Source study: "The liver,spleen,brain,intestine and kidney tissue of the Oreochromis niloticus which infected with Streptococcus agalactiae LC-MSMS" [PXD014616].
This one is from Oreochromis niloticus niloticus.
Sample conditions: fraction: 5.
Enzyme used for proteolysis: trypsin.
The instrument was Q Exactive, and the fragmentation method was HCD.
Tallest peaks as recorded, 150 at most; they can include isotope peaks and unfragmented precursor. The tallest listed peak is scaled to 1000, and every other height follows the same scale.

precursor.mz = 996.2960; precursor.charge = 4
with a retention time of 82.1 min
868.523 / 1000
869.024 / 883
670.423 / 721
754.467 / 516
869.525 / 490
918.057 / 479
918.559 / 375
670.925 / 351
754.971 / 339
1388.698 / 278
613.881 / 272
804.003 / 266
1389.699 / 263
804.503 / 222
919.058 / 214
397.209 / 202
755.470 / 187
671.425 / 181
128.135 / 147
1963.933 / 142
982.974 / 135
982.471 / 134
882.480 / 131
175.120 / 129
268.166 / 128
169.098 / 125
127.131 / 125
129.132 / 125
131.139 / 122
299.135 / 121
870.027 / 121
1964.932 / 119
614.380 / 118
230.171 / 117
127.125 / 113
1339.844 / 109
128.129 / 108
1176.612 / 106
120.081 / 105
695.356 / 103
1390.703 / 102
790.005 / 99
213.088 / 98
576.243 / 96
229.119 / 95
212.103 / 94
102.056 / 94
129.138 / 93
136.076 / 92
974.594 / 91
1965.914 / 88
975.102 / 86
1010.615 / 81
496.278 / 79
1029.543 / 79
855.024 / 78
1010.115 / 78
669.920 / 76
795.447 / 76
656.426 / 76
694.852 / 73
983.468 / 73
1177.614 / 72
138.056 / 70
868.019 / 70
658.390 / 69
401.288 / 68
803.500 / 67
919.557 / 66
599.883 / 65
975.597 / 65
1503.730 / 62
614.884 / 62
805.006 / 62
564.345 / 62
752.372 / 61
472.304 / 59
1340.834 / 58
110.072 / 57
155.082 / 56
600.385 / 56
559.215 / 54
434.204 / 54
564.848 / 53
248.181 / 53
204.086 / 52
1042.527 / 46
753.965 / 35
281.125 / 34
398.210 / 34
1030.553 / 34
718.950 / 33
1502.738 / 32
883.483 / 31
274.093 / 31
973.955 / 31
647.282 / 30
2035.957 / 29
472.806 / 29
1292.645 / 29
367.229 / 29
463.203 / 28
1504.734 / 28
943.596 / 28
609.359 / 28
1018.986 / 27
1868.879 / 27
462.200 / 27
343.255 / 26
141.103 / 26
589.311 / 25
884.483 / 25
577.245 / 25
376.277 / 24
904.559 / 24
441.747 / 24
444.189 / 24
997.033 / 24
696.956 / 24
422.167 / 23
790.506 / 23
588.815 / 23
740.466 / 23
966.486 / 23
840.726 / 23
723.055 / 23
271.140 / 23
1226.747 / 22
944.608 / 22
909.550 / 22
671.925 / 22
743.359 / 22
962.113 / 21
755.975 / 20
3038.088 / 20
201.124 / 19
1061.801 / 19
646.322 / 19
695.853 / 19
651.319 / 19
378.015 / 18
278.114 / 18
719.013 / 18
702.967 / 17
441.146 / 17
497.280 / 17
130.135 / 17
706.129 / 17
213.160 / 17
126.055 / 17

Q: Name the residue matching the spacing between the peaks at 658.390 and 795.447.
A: For a gap of 137.057, the match is histidine (H), with residue mass 137.059.

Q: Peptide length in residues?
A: Number of residues: 32.

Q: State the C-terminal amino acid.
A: Arginine, symbol R.

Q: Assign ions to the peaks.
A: 102.056 [imm E]; 110.072 [imm H]; 120.081 [imm F]; 127.125 [reporter]; 127.131 [reporter]; 128.129 [reporter]; 128.135 [reporter]; 129.132 [reporter]; 129.138 [reporter]; 130.135 [reporter]; 131.139 [reporter]; 136.076 [imm Y]; 141.103 [internal PA-CO]; 155.082 [internal PG]; 169.098 [internal PA]; 175.120 [y1]; 201.124 [internal VE-CO]; 212.103 [internal NP]; 213.088 [internal PD]; 213.160 [internal VL]; 229.119 [internal VE]; 230.171 [intact tag]; 268.166 [internal PAV]; 278.114 [internal YN]; 299.135 [internal PGGS]; 343.255 [b1]; 397.209 [internal PAVE]; 398.210 [internal PAVE isotope]; 401.288 [y3]; 422.167 [internal GSYN]; 441.747 [y7++]; 462.200 [internal SYNP]; 472.304 [b4++]; 472.806 [b4++ isotope]; 496.278 [internal PAVEV]; 497.280 [internal PAVEV isotope]; 564.345 [b6++]; 564.848 [b6++ isotope]; 576.243 [internal PGGSYN]; 577.245 [internal PGGSYN isotope]; 588.815 [y9++]; 589.311 [y9++ isotope]; 609.359 [internal PAVEVI]; 613.881 [b7++]; 614.380 [b7++ isotope]; 614.884 [b7++ 2nd isotope]; 646.322 [y10++]; 658.390 [y5]; 670.423 [b8++]; 670.925 [b8++ isotope]; 671.425 [b8++ 2nd isotope]; 671.925 [b8++ 3rd isotope]; 694.852 [y11++]; 695.356 [y11++ isotope]; 695.853 [y11++ 2nd isotope]; 718.950 [b9++]; 743.359 [y12-NH3++]; 754.467 [b10++]; 754.971 [b10++ isotope]; 755.470 [b10++ 2nd isotope]; 755.975 [b10++ 3rd isotope]; 795.447 [y6]; 804.003 [b11++]; 804.503 [b11++ isotope]; 805.006 [b11++ 2nd isotope]; 868.523 [b12++]; 869.024 [b12++ isotope]; 869.525 [b12++ 2nd isotope]; 870.027 [b12++ 3rd isotope]; 882.480 [y7]; 883.483 [y7 isotope]; 884.483 [y7 2nd isotope]; 909.550 [b13-NH3++]; 918.057 [b13++]; 918.559 [b13++ isotope]; 919.058 [b13++ 2nd isotope]; 919.557 [b13++ 3rd isotope]; 943.596 [b4]; 973.955 [y17-NH3++]; 974.594 [b14++]; 975.102 [b14++ isotope]; 975.597 [b14++ 2nd isotope]; 982.471 [y17++]; 982.974 [y17++ isotope]; 983.468 [y17++ 2nd isotope]; 1010.115 [b15++]; 1010.615 [b15++ isotope]; 1029.543 [y8]; 1030.553 [y8 isotope]; 1176.612 [y9]; 1177.614 [y9 isotope]; 1226.747 [b7]; 1339.844 [b8]; 1388.698 [y11]; 1389.699 [y11 isotope]; 1390.703 [y11 2nd isotope]; 1502.738 [y12]; 1963.933 [y17]; 1964.932 [y17 isotope]

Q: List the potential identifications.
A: {"[TMT6plex]-LNEK[TMT6plex]PSVLPAVEVIAPGGSYNPDFFSHQELLR": 0.99}

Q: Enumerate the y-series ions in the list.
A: y1, y3, y5, y6, y7, y8, y9, y10, y11, y12 and y17.